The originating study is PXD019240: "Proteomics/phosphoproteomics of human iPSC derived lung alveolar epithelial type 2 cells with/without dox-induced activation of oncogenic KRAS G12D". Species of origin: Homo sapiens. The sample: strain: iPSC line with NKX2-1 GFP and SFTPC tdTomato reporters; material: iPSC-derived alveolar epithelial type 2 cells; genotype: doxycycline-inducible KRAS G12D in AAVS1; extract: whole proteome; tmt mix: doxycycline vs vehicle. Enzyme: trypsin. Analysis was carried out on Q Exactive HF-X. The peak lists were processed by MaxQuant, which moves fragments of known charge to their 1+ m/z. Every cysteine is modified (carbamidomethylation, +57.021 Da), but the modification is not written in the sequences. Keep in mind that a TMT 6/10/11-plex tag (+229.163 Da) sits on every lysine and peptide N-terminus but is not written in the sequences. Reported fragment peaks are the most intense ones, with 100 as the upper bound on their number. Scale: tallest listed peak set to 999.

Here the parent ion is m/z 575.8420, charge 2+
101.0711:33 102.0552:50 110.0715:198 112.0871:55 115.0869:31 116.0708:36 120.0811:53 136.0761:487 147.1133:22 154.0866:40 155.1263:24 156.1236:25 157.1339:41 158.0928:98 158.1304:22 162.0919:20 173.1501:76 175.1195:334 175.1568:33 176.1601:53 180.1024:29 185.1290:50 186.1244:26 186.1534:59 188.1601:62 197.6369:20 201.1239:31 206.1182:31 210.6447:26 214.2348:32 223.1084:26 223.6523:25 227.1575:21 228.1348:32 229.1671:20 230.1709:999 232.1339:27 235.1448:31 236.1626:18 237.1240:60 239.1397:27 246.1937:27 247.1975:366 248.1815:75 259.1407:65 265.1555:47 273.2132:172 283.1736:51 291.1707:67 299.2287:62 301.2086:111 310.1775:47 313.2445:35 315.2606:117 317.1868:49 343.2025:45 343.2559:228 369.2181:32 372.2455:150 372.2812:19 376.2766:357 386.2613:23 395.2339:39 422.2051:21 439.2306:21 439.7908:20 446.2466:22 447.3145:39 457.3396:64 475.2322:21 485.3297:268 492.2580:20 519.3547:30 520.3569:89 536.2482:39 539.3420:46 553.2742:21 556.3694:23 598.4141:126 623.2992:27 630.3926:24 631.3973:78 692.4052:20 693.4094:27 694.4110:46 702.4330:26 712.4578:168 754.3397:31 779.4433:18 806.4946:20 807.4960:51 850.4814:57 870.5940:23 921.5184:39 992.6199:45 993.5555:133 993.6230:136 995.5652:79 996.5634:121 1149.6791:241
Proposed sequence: AALINYTR
ID confidence: secure, 98%
Other candidates: -
Modifications: only the fixed ones; Molecular formula: C49[13C]4H88N13[15N]O14; Theoretical neutral mass: 1149.6709 Da; Bonds covered: 6 of 7; Taxon: Homo sapiens; Neutral mass: 1149.669 Da
Fragment annotation:
mz,ion
112.0871,immonium R-NH3
136.0761,immonium Y
158.0928,y1-NH3
175.1195,y1
230.1709,intact tag
259.1407,y2-NH3
273.2132,a1
301.2086,b1
372.2455,b2
422.2051,y3-NH3
439.2306,y3
457.3396,a3
485.3297,b3
536.2482,y4-NH3
553.2742,y4
598.4141,b4
712.4578,b5
779.4433,y6
850.4814,y7